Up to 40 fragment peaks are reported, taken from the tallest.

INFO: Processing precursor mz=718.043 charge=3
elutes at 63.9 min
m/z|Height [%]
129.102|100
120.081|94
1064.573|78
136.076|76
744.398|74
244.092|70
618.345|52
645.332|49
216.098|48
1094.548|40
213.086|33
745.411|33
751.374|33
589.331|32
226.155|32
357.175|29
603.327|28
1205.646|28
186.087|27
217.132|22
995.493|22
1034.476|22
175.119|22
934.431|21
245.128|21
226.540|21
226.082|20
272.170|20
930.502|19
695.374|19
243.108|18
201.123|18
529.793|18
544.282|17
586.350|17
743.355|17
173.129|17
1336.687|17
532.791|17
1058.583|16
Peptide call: LSGEQHVPFINSVVTNTPGR
Confidence: highly likely
Could also be: -
Modifications: none | Chemical formula: C94H150N28O30 | Monoisotopic mass: 2151.1073 Da | Explained intensity: 27% | Cleavages seen: 8 of 19 | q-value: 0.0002 | Species: Fervidobacterium pennivorans | Residues the ladder does not order: L1-S2, G3-V7, P8-F9, I10-N11, S12-V13, N16-G19
Peak annotations:
- 175.119: y1
- 544.282: y5
- 645.332: y6
- 744.398: y7
- 930.502: y9
- 201.123: b2
- 751.374: b7
- 995.493: b9
- 173.129: a2
- 120.081: imm. F

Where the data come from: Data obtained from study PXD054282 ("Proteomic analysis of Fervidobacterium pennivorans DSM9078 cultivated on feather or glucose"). Origin (species): Fervidobacterium pennivorans DSM 9078. Experimental condition: strain: DSM 9078; genome: CP003260. The peptides come from proteins digested with trypsin. Instrument for these spectra: Orbitrap Exploris 480.